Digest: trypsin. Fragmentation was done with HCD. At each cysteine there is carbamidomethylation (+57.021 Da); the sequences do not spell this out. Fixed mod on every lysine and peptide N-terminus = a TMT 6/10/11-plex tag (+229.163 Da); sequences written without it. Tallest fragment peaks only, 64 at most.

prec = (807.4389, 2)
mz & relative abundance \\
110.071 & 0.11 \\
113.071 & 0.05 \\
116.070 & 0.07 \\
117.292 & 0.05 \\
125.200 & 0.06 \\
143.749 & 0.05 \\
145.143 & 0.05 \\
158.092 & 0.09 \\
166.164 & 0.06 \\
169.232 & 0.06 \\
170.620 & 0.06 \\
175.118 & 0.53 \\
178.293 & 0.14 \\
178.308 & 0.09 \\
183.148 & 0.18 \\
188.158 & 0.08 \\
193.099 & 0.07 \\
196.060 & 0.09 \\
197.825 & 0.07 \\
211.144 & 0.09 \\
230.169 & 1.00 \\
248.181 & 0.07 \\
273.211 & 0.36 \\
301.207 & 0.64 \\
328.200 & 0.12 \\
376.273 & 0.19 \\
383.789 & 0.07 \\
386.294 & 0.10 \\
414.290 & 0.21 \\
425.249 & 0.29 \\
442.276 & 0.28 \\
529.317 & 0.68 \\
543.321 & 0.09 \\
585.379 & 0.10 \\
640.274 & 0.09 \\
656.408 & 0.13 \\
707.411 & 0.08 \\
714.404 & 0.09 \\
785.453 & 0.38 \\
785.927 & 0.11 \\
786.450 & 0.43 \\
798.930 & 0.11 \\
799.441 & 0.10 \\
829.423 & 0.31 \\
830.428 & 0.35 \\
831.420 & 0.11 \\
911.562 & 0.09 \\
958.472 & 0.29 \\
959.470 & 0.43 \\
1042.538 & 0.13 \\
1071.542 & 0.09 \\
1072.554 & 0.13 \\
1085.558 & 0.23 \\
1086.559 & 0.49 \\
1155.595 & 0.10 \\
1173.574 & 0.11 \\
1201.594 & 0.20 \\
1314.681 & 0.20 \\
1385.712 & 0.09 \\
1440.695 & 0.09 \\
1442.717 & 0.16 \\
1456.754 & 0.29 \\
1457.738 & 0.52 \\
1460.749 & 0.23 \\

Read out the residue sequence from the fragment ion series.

The neutral mass is 1612.863 Da for the 2+ precursor at m/z 807.4389.

y fragments, read from the C-terminus, starting with one water and one proton (19.018):
y1 175.118: +156.100 = R
y? 442.276: +267.158 = an unread stretch
y? 543.321: +101.045 = T
y? 656.408: +113.087 = L/I
y? 785.453: +129.045 = E
y? 1085.558: +300.105 = a gap that could be H + Y, or N + W
Delta mass, final y ion to intact peptide (MH+): 528.31 = a gap that could be L/I + W, after taking off the terminal +229.16

b ions read from the N-terminal end; the starting point is a proton (1.007):
b1 301.207: +300.200 = A with the terminal +229.16
b2 414.290: +113.083 = L/I
b3 529.317: +115.027 = D
b5 714.404: +185.087 = a gap that could be A + N, or G + Q
b6 829.423: +115.019 = D
b7 958.472: +129.049 = E
b8 1071.542: +113.070 = L/I

Sequence with mass gaps: ALD<185.087>DELT<267.158>R. I and L are not distinguished.

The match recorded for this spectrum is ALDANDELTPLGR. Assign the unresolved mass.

185.087 Da is AN, whose residues add up to 185.080.
267.158 Da is PLG, whose residues add up to 267.158.
Its calculated mass is 1612.862 Da, and the precursor gives 1612.863.

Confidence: 0.99
Interpreted peaks: 175.118 y1, 442.276 y4, 543.321 y5, 656.408 y6, 785.453 y7, 1085.558 y10, 301.207 b1, 414.290 b2, 529.317 b3, 714.404 b5, 829.423 b6, 958.472 b7, 1071.542 b8, 158.092 y1-NH3, 328.200 y3-NH3, 425.249 y4-NH3, 273.211 a1, 386.294 a2, 798.930 prec-NH3^2, 183.148 PL-CO internal, 211.144 PL internal, 230.169 tag ion